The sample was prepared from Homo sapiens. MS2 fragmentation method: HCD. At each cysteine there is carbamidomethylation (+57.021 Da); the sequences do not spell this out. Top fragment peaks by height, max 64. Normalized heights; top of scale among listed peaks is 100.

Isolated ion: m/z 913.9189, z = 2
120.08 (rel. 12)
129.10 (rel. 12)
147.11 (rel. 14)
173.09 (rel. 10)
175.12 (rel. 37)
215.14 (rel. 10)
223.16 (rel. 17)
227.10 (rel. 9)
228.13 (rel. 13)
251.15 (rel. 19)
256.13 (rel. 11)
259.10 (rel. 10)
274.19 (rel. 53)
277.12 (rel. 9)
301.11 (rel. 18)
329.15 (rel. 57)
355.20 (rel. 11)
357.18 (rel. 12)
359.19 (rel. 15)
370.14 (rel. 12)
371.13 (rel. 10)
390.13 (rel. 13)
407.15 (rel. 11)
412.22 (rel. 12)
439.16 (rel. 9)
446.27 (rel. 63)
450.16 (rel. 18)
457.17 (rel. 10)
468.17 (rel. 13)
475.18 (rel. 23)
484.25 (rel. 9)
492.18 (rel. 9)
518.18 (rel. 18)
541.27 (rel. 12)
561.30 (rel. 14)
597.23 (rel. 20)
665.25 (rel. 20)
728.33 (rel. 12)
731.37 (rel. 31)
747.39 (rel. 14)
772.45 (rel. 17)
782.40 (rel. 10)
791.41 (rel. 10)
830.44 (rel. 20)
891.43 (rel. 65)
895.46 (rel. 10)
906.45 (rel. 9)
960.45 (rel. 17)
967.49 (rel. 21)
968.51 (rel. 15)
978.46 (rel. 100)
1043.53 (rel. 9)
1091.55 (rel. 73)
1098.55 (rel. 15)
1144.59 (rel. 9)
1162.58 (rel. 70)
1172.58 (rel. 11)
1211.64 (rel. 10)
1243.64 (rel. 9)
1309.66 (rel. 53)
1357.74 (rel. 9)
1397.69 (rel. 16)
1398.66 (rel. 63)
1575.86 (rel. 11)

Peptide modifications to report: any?
Modified: yes (carbamylation on the N-terminus).

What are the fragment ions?
y1 +R = 175.12; y4 +GTL = 446.27; y5 +D = 561.30; y6 +W = 747.39; y8 +GS = 891.43; y9 +S = 978.46; y10 +L = 1091.55; y11 +A = 1162.58; y12 +F = 1309.66; b4 = 390.13; b5 +Q = 518.18; b6 +F = 665.25; y9-H2O = 960.45; int. TL = 215.14; int. DGQ = 301.11; Imm-F = 120.08

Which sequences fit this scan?
  [Carbamyl]-SSDGQFALSGSWDGTLR (very strong, 99%)

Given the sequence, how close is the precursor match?
Expected m/z 913.9188; deviation +0.1 ppm.

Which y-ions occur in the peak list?
y1, y4, y5, y6, y8, y9, y10, y11 and y12.

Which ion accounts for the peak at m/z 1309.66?
Assignment for m/z 1309.66: y12, i.e. the last 12 residues (FALSGSWDGTLR), charge 1+.

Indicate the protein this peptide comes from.
Small ribosomal subunit protein RACK1 (RACK1, P63244), residues 72 to 88.